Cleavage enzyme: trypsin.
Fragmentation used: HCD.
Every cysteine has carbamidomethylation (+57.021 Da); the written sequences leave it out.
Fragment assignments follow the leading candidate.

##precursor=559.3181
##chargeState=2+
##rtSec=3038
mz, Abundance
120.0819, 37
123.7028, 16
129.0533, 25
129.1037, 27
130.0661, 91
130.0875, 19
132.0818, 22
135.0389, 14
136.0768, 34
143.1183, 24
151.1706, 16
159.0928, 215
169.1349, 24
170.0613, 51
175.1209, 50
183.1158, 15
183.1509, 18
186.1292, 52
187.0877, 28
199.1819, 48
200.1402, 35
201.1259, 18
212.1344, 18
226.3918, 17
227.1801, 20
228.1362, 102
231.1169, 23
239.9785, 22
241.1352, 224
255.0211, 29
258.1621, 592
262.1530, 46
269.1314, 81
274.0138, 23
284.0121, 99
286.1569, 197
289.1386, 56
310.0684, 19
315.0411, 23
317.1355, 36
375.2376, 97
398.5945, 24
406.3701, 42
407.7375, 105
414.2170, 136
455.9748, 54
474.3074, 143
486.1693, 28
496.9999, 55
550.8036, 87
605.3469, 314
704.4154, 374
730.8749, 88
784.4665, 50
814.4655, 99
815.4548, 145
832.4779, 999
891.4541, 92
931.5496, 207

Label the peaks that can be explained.
175.1209 (y1 +R), 262.1530 (y2 +S), 375.2376 (y3 +L), 474.3074 (y4 +V), 605.3469 (y5 +M), 704.4154 (y6 +V), 832.4779 (y7 +Q), 931.5496 (y8 +V), 286.1569 (b2 +WV), 414.2170 (b3 +Q), 814.4655 (y7-18), 815.4548 (y7-17), 407.7375 (y7-18^2+), 258.1621 (a2), 550.8036 (precursor-17^2+), 183.1158 (int LS-18), 200.1402 (int VQ-28), 201.1259 (int LS), 228.1362 (int VQ), 231.1169 (int VM), 159.0928 (W immonium)

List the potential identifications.
  WVQVMVLSR | 99%